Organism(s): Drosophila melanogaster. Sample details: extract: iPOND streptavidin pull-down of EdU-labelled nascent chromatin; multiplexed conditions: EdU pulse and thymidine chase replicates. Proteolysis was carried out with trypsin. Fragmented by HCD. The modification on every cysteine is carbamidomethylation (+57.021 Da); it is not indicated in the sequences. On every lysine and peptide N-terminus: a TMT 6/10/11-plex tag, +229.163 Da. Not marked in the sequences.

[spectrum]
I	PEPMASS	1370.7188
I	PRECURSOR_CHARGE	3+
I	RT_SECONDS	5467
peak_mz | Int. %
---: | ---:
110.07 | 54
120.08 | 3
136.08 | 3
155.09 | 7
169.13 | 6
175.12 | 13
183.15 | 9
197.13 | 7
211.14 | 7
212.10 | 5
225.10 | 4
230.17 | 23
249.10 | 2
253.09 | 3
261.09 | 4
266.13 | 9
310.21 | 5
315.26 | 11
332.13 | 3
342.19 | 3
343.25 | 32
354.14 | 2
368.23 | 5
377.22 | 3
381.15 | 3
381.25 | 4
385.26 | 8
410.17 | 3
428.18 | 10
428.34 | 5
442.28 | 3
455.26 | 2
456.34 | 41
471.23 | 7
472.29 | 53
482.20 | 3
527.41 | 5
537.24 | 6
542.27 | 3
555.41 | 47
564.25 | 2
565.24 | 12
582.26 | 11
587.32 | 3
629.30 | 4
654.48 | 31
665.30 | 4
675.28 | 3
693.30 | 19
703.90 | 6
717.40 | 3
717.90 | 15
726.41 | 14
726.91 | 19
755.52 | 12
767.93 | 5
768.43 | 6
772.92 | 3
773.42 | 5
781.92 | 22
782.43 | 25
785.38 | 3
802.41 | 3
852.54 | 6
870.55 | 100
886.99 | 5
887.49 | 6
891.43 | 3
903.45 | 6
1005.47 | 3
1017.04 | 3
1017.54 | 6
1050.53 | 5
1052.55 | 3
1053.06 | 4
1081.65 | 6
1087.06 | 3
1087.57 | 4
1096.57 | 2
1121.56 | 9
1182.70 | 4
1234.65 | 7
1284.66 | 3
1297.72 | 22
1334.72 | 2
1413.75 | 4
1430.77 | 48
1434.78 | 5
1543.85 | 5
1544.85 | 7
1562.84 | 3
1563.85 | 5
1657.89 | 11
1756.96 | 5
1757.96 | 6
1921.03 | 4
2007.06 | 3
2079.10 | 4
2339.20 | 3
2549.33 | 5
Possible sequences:
- LLVVTDPNTDHQPIMEASYVNIPVIAFTNTDSPLR, confident, 99%
PTMs: only the fixed ones
Formula: C181[13C]4H294N45[15N]O57S
Calculated monoisotopic mass: 4109.1346 Da
Precursor mass error: -0.0 ppm
Explained intensity: 87%
Backbone bonds with an ion: 27 of 34
Neutral mass: 4109.135 Da
Order taken from the database: P7-N8, P13-I14, M15-E16, S18-Y19, P23-V24, N29-T30, P33-L34
Assignments: 110.07 is immonium H; 120.08 is immonium F; 136.08 is immonium Y; 169.13 is PV-CO internal; 175.12 is y(1); 183.15 is PI-CO internal; 197.13 is PV internal; 211.14 is PI internal; 212.10 is PN internal; 225.10 is DH-CO internal; 230.17 is whole tag; 253.09 is DH internal; 261.09 is ME internal; 266.13 is HQ internal; 310.21 is IPV internal; 315.26 is a(1); 332.13 is MEA internal; 342.19 is PIM internal; 343.25 is b(1); 354.14 is TDH internal; 368.23 is y(3)-NH3; 381.15 is DHQ internal; 381.25 is PVIA internal; 385.26 is y(3); 428.18 is TDPN internal; 428.34 is a(2); 455.26 is y(4)-NH3; 456.34 is b(2); 471.23 is PIME internal; 472.29 is y(4); 482.20 is TDHQ internal; 527.41 is a(3); 542.27 is PIMEA internal; 555.41 is b(3); 565.24 is PNTDH internal; 587.32 is y(5); 629.30 is PIMEAS internal; 654.48 is b(4); 693.30 is PNTDHQ internal; 717.90 is b(11)++; 755.52 is b(5); 772.92 is b(12)-H2O++; 773.42 is b(12)-NH3++; 781.92 is b(12)++; 782.43 is b(12)++ isotope; 785.38 is y(7)-NH3; 802.41 is y(7); 852.54 is b(6)-H2O; 870.55 is b(6); 886.99 is b(14)++; 887.49 is b(14)++ isotope; 903.45 is y(8); 1017.04 is b(16)++; 1017.54 is b(16)++ isotope; 1050.53 is y(9); 1052.55 is b(17)++; 1053.06 is b(17)++ isotope; 1081.65 is b(8); 1087.06 is b(18)-H2O++; 1087.57 is b(18)-H2O++ isotope; 1121.56 is y(10); 1182.70 is b(9); 1234.65 is y(11); 1297.72 is b(10); 1413.75 is y(13)-NH3; 1430.77 is y(13); 1434.78 is b(11); 1543.85 is y(14); 1544.85 is y(14) isotope; 1562.84 is b(12); 1563.85 is b(12) isotope; 1657.89 is y(15); 1756.96 is y(16); 1757.96 is y(16) isotope; 2007.06 is y(18)